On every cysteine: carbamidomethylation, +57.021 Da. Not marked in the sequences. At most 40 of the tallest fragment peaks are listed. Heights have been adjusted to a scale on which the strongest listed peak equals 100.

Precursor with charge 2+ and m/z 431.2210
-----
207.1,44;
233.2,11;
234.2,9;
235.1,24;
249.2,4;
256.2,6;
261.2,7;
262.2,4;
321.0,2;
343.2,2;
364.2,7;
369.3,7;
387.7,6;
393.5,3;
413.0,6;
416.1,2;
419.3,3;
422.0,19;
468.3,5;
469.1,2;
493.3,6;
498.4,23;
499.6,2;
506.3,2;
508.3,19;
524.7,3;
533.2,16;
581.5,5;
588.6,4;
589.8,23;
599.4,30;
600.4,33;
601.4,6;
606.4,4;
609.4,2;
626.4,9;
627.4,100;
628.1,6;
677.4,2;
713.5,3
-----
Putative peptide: SFEELAR[+10.0083]
Estimated probability: 99%
Mods: a heavy SILAC label on R7
Monoisotopic mass: 860.4268 Da
Precursor error: +0.8 ppm
Explained intensity: 52%
Backbone bonds with an ion: 5 of 6
Source protein: Probable endonuclease 4 (nfo, A6QHA0)
Position in protein: 156-162
Precursor neutral mass: 860.427 Da
Ions assigned: a_2 (207.1), b_2 (235.1), y_2 (256.2), b_3 (364.2), y_3 (369.3), precursor-18^2+ (422.0), b_4 (493.3), y_4 (498.4), b_5 (606.4), y_5-18 (609.4), y_5 (627.4), b_6 (677.4)

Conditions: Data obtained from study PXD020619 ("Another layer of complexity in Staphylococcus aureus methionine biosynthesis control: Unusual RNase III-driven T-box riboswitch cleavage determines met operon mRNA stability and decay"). The sample was obtained from Staphylococcus aureus subsp. aureus str. Newman. Proteolysis: trypsin. Which fragmentation method? CID. Expect fragment mass errors of up to 0.5 m/z.